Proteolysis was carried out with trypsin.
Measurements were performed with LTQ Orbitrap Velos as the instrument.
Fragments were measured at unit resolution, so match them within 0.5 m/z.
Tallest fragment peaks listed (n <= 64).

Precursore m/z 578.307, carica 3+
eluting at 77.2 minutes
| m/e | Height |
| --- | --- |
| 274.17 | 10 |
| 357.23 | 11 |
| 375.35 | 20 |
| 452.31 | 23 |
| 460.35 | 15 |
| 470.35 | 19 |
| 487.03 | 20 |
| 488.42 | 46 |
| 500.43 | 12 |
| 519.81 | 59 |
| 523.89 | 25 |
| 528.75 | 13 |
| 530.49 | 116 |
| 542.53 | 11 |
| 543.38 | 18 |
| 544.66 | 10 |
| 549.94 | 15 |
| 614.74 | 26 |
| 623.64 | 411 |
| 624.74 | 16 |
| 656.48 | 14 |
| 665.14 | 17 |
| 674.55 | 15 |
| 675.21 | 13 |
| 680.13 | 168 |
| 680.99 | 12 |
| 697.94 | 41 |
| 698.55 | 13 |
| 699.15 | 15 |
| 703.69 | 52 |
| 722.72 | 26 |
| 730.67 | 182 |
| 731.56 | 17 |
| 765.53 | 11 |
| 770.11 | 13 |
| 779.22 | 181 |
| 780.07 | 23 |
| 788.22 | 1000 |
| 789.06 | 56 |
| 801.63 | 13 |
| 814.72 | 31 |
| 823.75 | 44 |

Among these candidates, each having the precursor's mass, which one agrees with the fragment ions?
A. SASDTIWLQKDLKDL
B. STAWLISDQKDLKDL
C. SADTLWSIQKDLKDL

Result: C, SADTLWSIQKDLKDL.

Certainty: 0.99
What each peak is: 530.49 [y9++] | 623.64 [y10++ or b11++] | 680.13 [y11++ or b12++] | 730.67 [y12++] | 779.22 [y13-H2O++] | 788.22 [y13++] | 814.72 [y14-H2O++] | 823.75 [y14++]